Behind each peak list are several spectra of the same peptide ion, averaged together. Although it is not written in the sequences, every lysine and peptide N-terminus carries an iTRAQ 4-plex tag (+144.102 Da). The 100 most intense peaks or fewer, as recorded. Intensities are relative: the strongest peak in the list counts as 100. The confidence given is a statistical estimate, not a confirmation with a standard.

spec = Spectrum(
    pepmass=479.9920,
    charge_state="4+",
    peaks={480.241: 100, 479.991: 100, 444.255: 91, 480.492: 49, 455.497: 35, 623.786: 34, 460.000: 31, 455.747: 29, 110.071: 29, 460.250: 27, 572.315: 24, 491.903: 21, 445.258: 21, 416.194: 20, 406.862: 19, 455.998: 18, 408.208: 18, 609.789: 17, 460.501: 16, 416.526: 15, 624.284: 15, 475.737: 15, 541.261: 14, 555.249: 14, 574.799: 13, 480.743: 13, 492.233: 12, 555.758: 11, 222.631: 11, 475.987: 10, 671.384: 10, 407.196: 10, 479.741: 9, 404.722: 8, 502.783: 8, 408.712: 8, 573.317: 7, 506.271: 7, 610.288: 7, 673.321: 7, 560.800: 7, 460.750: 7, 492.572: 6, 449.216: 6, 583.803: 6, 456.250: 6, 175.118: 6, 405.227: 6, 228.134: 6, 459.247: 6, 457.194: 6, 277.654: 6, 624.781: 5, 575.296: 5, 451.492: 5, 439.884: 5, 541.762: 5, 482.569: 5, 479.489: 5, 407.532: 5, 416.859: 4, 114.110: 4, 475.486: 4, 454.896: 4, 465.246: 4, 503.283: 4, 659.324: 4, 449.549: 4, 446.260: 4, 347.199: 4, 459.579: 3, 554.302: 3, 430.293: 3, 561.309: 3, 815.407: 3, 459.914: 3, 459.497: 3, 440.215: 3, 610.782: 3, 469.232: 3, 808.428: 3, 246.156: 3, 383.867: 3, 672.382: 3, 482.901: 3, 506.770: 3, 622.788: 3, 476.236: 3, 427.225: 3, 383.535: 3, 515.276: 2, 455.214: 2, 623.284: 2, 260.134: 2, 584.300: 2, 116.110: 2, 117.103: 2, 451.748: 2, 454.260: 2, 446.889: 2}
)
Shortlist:
#1 DTTQRS[Phospho]PVHVQPTAR - fairly confident
#2 DTT[Phospho]QRSPVHVQPTAR - doubtful
Mods: phosphorylation on S6
Chemical formula: C74[13C]3H130N26[15N]O28P
Monoisotopic mass: 1915.9387 Da
Backbone bonds with an ion: 10 of 14
Stretches of unproven order: T2-S6
Peak identities, taking the likeliest candidate: 175.118 (y1) | 246.156 (y2) | 347.199 (y3) | 444.255 (y4) | 222.631 (y4(2+)) | 572.315 (y5) | 671.384 (y6) | 808.428 (y7) | 404.722 (y7(2+)) | 454.260 (y8(2+)) | 502.783 (y9(2+)) | 260.134 (b1) | 457.194 (b6(2+)) | 555.249 (b8(2+)) | 623.786 (b9(2+)) | 416.194 (b9(3+)) | 673.321 (b10(2+)) | 449.216 (b10(3+)) | 491.903 (b11(3+)) | 427.225 (y4-NH3) | 554.302 (y5-H2O) | 277.654 (y5-H2O(2+)) | 815.407 (b6-H3PO4) | 408.208 (b6-H3PO4(2+)) | 506.271 (b8-H3PO4(2+)) | 574.799 (b9-H3PO4(2+)) | 455.497 (precursor-H3PO4(4+)) | 475.486 (precursor-H2O(4+)) | 475.737 (precursor-NH3(4+)) | 479.991 (precursor(4+)) | 228.134 (internal VQ) | 561.309 (internal PVHVQ) | 110.071 (immonium H) | 114.110 (reporter ion) | 116.110 (reporter ion) | 117.103 (reporter ion) | 405.227 (y7(2+)+i) | 408.712 (b6-H3PO4(2+)+i) | 416.526 (b9(3+)+i) | 416.859 (b9(3+)+2i) | 445.258 (y4+i) | 446.260 (y4+2i) | 449.549 (b10(3+)+i) | 455.747 (precursor-H3PO4(4+)+i) | 455.998 (precursor-H3PO4(4+)+2i) | 456.250 (precursor-H3PO4(4+)+3i) | 475.987 (precursor-NH3(4+)+i) | 476.236 (precursor-NH3(4+)+2i) | 480.241 (precursor(4+)+i) | 480.492 (precursor(4+)+2i) | 480.743 (precursor(4+)+3i) | 492.233 (b11(3+)+i) | 492.572 (b11(3+)+2i) | 503.283 (y9(2+)+i) | 506.770 (b8-H3PO4(2+)+i) | 555.758 (b8(2+)+i) | 573.317 (y5+i) | 575.296 (b9-H3PO4(2+)+i) | 624.284 (b9(2+)+i) | 624.781 (b9(2+)+2i) | 672.382 (y6+i)

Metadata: Sample origin: Mus musculus. Peptide fragmentation: HCD.